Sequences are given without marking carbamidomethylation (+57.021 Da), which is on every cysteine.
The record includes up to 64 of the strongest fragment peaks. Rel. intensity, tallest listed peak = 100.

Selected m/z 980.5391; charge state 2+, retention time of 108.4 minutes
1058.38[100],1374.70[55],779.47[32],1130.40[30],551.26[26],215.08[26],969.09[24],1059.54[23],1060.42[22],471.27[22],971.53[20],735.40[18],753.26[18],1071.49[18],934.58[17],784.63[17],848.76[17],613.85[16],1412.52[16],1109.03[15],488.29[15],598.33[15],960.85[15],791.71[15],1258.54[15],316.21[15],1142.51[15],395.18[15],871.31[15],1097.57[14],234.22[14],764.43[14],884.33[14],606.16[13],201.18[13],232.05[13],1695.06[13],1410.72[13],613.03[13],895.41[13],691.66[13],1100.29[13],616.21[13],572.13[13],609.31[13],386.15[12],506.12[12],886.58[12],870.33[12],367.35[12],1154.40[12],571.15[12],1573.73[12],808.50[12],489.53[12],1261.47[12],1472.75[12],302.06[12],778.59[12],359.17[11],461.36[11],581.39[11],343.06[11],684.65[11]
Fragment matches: {"y2 +SK": 234.22, "y7": 735.40, "y10 +PLI": 1058.38, "y12 +SI": 1258.54, "y14 +VD": 1472.75, "y15 +T": 1573.73, "b2 +DV": 215.08, "b3 +T": 316.21, "b5 +AT": 488.29, "b9-18": 884.33, "a4": 359.17, "precursor-18^2": 971.53, "y10 M+1": 1059.54}
Rank 1: DVTATVDSIPLIAVSIMSK
Probability correct: 0.99
PTMs: none | Chemical formula: C86H150N20O29S | Monoisotopic mass: 1959.0598 Da | Precursor error: +1.9 ppm | Share of listed intensity explained: 27% | Cleavages seen: 8 of 18 | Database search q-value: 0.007 | Protein: Pyrimidine-nucleoside phosphorylase (pyn, D6GQN5) | Protein positions: 171-189 | Taxon: Filifactor alocis | Precursor neutral mass: 1959.064 Da | Order not shown by the fragments: D1-V2, V6-D7, S8-I9, P10-I12, A13-M17, S18-K19

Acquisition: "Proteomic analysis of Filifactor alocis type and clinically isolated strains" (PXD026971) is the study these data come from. Source organism: Filifactor alocis. Sample conditions: material: cells; medium: fastidious anaerobe agar; time: 3 days; extract: tryptic digest (PreOmics iST). Digest: trypsin. Data were collected with HCD fragmentation on Orbitrap Fusion. Fragment masses are of low resolution, good to about 0.5 m/z.